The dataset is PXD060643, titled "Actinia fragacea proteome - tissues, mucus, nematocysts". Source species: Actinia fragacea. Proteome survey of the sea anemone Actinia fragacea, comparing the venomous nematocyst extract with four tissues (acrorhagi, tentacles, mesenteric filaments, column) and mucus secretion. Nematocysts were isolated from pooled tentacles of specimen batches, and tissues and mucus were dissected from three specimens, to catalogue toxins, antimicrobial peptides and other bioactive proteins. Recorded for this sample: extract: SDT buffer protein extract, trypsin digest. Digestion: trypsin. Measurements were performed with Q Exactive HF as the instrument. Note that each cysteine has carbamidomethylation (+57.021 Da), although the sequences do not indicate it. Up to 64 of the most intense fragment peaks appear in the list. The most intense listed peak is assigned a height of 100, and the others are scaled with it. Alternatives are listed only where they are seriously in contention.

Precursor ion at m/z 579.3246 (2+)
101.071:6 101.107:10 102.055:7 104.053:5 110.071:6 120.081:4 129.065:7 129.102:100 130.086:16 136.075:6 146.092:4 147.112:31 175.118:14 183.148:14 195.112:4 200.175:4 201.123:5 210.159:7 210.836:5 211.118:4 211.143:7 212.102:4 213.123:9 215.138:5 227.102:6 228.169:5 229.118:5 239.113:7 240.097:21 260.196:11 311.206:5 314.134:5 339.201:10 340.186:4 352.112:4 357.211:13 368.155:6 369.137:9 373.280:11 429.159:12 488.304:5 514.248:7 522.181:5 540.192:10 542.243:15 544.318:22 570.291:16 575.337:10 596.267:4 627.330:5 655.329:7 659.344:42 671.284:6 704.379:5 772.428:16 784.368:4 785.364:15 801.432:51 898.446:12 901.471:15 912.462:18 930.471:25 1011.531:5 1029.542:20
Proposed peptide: KVEPESDLLK
Confidence in the match: near certain, 99%
Formula: C51H88N12O18 | Calculated mass: 1156.6340 Da | Intensity explained: 58% | Bond coverage: 9 of 9 | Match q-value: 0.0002 | Precursor neutral mass: 1156.635 Da | Stretches of unproven order: none
Annotated peaks: 101.107 -> a1 | 102.055 -> Imm-E | 129.102 -> y1-H2O | 130.086 -> y1-NH3 | 147.112 -> y1 | 200.175 -> a2 | 210.159 -> b2-H2O | 211.143 -> b2-NH3 | 228.169 -> b2 | 260.196 -> y2 | 314.134 -> int(PES) | 339.201 -> b3-H2O | 340.186 -> b3-NH3 | 357.211 -> b3 | 373.280 -> y3 | 429.159 -> int(PESD) | 488.304 -> y4 | 542.243 -> int(PESDL) | 575.337 -> y5 | 655.329 -> int(PESDLL) | 704.379 -> y6 | 785.364 -> b7 | 801.432 -> y7 | 898.446 -> b8 | 912.462 -> y8-H2O | 930.471 -> y8 | 1011.531 -> b9 | 1029.542 -> y9